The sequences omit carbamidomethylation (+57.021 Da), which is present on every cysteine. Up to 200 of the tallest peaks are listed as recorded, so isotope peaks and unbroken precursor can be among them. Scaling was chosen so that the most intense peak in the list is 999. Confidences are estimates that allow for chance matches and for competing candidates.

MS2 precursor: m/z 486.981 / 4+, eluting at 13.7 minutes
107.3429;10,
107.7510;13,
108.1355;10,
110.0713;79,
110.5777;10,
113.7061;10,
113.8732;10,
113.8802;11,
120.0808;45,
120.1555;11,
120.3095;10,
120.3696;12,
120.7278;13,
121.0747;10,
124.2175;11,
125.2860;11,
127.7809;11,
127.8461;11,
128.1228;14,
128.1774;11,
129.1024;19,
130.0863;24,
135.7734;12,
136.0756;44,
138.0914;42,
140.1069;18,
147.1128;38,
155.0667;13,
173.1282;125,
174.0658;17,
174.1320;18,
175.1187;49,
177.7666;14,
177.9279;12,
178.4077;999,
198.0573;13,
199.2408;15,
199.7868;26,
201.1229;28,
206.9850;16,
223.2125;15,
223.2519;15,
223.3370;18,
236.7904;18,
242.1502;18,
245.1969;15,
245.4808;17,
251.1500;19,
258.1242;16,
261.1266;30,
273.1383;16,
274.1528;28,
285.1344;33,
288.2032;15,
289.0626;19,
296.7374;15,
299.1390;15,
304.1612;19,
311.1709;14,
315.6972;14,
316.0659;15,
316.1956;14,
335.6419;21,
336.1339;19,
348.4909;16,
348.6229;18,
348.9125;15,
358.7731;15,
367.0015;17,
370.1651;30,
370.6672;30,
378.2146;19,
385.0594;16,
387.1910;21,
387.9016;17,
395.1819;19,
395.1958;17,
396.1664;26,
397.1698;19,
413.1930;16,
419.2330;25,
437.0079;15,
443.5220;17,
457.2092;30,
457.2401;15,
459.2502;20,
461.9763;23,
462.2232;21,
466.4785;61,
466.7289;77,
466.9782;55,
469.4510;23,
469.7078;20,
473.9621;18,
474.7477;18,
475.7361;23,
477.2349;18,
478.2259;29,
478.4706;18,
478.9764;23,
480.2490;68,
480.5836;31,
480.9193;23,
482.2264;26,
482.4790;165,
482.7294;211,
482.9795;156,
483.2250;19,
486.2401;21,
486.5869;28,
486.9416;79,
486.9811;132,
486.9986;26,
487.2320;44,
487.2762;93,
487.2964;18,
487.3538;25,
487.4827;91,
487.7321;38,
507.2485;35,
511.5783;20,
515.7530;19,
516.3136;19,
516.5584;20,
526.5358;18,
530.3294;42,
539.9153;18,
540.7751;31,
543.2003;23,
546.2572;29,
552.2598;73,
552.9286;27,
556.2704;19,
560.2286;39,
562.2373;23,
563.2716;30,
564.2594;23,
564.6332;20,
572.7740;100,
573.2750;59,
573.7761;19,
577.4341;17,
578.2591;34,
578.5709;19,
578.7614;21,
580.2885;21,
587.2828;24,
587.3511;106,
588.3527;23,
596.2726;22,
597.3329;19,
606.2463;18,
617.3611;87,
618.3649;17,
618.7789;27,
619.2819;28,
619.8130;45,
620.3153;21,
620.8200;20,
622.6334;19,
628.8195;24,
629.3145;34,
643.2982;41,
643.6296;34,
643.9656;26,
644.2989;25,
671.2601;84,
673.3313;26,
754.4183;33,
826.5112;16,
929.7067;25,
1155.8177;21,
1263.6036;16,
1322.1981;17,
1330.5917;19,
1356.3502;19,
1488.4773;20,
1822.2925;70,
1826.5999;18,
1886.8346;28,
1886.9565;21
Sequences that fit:
  QFHM[+15.9949]QLNEM[+15.9949]HSLLER (prob. 0.99)
Formula: C82H129N25O26S2
Calculated mass: 1943.8982 Da
Explained intensity: 26%
Cleavages seen: 10 of 14
From protein: Protein NEDD1 (NEDD1, Q8NHV4)
Protein positions: 621-635
Taxon: Homo sapiens
Order not fixed by the main ion series: Q1-H3, E8-M9
Peak assignments: 110.0713 [imm(H)], 120.0808 [imm(F)], 175.1187 [y1], 258.1242 [b2-18], 304.1612 [y2], 335.6419 [b5-18^2+], 336.1339 [b5-17^2+], 395.1819 [b3-18], 396.1664 [b3-17], 413.1930 [b3], 443.5220 [b10^3+], 482.4790 [prec-18^4+], 482.7294 [prec-17^4+], 482.9795 [prec-17^4+ isotope], 486.9811 [prec^4+], 487.2320 [prec^4+ isotope], 511.5783 [y12^3+], 515.7530 [y8^2+], 530.3294 [y4], 540.7751 [y9-64^2+], 543.2003 [b4-17], 560.2286 [b4], 564.2594 [y9-17^2+], 572.7740 [y9^2+], 573.2750 [y9^2+ isotope], 573.7761 [y9^2+ 2nd isotope], 617.3611 [y5], 618.3649 [y5 isotope], 629.3145 [y10^2+], 671.2601 [b5-17], 754.4183 [y6]

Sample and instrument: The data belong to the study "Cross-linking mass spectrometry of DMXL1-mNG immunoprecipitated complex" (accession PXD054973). organism=Homo sapiens. Cross-linking mass spectrometry was used to capture protein interactions within the DMXL1 complex, which relates to V-ATPase. DMXL1 tagged with mNeonGreen was affinity-purified from U2OS cells and the immune complexes were cross-linked on beads with DSSO. Conditions of this sample: strain: U2OS; material: cells; genotype: DMXL1-mNeonGreen tagged; extract: anti-mNeonGreen immunoprecipitate, DSSO cross-linked peptides. Enzymatic digestion was performed using trypsin. The mass spectrometer used was Orbitrap Fusion Lumos, with HCD as the fragmentation method.